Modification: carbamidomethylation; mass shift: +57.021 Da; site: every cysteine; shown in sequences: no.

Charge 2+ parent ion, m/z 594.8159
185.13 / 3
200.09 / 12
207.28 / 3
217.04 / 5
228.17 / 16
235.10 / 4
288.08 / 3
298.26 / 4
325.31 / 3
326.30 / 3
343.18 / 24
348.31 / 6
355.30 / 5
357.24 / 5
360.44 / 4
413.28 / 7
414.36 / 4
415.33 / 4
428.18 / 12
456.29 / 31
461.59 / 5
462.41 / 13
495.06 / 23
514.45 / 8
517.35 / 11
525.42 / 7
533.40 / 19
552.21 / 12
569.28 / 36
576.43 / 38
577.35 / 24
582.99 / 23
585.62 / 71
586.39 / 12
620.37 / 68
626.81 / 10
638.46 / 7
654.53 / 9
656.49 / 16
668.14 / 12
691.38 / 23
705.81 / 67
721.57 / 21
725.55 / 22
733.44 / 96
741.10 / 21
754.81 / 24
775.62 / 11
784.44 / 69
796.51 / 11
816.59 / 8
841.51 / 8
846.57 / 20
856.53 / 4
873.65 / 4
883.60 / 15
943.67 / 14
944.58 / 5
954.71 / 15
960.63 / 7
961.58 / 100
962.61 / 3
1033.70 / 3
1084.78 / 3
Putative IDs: {"NIDILSANYR[+10.0083]": "99%"}
Calculated mass: 1187.6174 Da; Precursor mass error: -0.1 ppm; Matched intensity: 48%; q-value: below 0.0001; Source protein: Uncharacterized protein (NWMN_2223, A0A0H3KA32); Stretches of unproven order: N1-I2
Explained peaks: y_1+ (185.13), y_2+ (348.31), y_3+ (462.41), y_4+ (533.40), y_5+ (620.37), y_6+ (733.44), y_7+ (846.57), y_8+ (961.58), b_2+ (228.17), b_3+ (343.18), b_4+ (456.29), b_5+ (569.28), b_6+ (656.49), b_8+ (841.51), b_3-H2O+ (325.31), b_6-H2O+ (638.46), a_2+ (200.09), parent-H2O++ (585.62), y_8+ isotope (962.61)

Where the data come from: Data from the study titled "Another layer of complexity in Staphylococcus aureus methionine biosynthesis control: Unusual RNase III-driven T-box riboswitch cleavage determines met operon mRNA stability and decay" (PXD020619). The origin of the sample is Staphylococcus aureus subsp. aureus str. Newman. Sample details: strain: Newman; material: cells; medium: chemically defined medium without methionine; treatment: methionine addition after methionine deprivation; dose: 10 mM methionine. Digestion: trypsin. Expect fragment mass errors of up to 0.5 m/z.